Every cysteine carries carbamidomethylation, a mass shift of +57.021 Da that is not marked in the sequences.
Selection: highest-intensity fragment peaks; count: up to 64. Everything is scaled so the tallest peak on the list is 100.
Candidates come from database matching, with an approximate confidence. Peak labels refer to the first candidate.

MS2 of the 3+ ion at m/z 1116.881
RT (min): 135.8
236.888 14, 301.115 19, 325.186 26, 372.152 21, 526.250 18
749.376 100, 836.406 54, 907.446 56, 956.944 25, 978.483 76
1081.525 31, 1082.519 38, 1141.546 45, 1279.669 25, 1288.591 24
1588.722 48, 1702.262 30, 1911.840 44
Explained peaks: {"b3": 301.115, "internal-PVQ": 325.186, "b4": 372.152, "internal-PEDIA": 526.250, "y6": 749.376, "y7": 836.406, "y8": 907.446, "y9": 978.483, "b11": 1081.525, "y10": 1141.546, "y15": 1588.722}
ID: NDAAPEDIAAIIIEPVQGEGGFYAASPAFMQR
Estimated confidence: probable, 90%
Modifications: none
Elemental formula: C149H226N38O48S
Calculated monoisotopic mass: 3347.6132 Da
Matched intensity: 71%
Bond coverage: 9 of 31
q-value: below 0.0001
Measured neutral mass: 3347.621 Da

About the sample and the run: Sample: Salmonella enterica subsp. enterica serovar Typhimurium str. 14028S. Recorded for this sample: strain: 14028s (NCTC 12023); genotype: wild type; material: whole cell lysate; treatment: growth temperature 20 °C; medium: LB medium. Proteolysis: trypsin. Data were collected on Q Exactive.